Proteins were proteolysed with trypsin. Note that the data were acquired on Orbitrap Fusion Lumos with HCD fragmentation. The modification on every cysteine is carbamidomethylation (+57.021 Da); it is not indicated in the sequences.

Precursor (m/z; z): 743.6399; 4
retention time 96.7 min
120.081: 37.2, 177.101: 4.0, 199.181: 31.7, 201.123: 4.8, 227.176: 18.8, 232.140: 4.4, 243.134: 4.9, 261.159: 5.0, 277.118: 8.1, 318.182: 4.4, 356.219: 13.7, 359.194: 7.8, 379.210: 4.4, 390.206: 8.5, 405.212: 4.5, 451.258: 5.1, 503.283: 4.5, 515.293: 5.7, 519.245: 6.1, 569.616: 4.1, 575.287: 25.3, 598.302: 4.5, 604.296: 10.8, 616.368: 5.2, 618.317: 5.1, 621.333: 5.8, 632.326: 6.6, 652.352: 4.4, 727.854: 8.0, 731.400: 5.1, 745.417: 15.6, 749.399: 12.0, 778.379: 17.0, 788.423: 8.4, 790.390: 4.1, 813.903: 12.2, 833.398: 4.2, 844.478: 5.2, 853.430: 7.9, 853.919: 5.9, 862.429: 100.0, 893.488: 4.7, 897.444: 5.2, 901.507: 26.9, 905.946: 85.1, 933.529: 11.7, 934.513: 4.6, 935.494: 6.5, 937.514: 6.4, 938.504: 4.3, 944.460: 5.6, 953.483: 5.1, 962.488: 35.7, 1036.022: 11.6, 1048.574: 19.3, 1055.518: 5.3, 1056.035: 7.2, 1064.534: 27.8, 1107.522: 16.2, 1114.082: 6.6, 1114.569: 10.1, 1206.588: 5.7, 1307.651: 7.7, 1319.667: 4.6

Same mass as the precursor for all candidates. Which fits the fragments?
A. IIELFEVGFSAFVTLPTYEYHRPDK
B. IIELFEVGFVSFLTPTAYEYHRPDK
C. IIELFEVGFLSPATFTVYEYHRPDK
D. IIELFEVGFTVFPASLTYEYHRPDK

Selected: C, IIELFEVGFLSPATFTVYEYHRPDK.

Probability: 0.99
Assignments: imm. F = 120.081 | a2 = 199.181 | internal-LS = 201.123 | b2 = 227.176 | internal-IE = 243.134 | internal-LF = 261.159 | internal-FE = 277.118 | internal-GFL = 318.182 | b3 = 356.219 | y3 = 359.194 | internal-ELF = 390.206 | internal-GFLS = 405.212 | y4 = 515.293 | internal-ELFE = 519.245 | y14+++ = 575.287 | y15+++ = 604.296 | b5 = 616.368 | y5 = 652.352 | y11++ = 727.854 | b6 = 745.417 | y12++ = 778.379 | y13++ = 813.903 | b7 = 844.478 | y14-H2O++ = 853.430 | y14-NH3++ = 853.919 | y14++ = 862.429 | y15-NH3++ = 897.444 | b8 = 901.507 | y15++ = 905.946 | y7 = 944.460 | y24+++ = 953.483 | y16++ = 962.488 | y17++ = 1036.022 | b9 = 1048.574 | y18-H2O++ = 1055.518 | y18-NH3++ = 1056.035 | y18++ = 1064.534 | y8 = 1107.522 | y19++ = 1114.082 | y9 = 1206.588 | y10 = 1307.651